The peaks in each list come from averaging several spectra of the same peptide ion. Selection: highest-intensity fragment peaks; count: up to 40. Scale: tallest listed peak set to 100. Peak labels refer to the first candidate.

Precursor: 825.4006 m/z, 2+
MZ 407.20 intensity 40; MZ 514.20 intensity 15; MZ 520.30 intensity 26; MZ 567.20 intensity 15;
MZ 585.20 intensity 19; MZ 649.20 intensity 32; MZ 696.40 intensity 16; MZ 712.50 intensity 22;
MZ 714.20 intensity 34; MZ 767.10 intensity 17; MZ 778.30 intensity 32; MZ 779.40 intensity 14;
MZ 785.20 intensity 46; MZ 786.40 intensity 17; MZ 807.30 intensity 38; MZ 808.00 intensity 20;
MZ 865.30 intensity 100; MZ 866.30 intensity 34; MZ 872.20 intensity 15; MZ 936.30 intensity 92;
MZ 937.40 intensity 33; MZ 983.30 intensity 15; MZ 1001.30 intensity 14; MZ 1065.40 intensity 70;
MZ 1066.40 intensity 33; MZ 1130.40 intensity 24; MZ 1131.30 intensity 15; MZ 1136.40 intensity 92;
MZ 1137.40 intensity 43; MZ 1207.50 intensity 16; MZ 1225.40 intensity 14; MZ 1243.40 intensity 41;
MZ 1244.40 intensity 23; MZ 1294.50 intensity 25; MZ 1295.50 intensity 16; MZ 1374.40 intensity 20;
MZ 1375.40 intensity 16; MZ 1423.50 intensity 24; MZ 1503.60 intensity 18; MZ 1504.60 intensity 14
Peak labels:
ion	m/z
y3	407.20
y4	520.30
y5	649.20
y6	778.30
y7	865.30
y8	936.30
y9	1065.40
y10	1136.40
y11	1207.50
y12	1294.50
y13	1423.50
y13 2+	712.50
b5	514.20
b6	585.20
b7	714.20
b8	785.20
b9	872.20
b10	1001.30
b11	1130.40
b12	1243.40
b13	1374.40
b14	1503.60
b6-H2O	567.20
b10-H2O	983.30
b12-H2O	1225.40
y6 isotope	779.40
y7 isotope	866.30
y8 isotope	937.40
y9 isotope	1066.40
b11 isotope	1131.30
y10 isotope	1137.40
b12 isotope	1244.40
y12 isotope	1295.50
b13 isotope	1375.40
b14 isotope	1504.60
Possible identities:
1) LIESAAEASEELMEK	very strong
Mods: none
Calculated monoisotopic mass: 1648.7866 Da
Matched intensity: 91%
Source protein: Elongation factor G (fusA, P0A6M8)
Residues: 222-236
Order taken from the database: none

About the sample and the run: The sample is from Escherichia coli. Which fragmentation method? CID. MS2 resolution: low (0.5 m/z tolerance).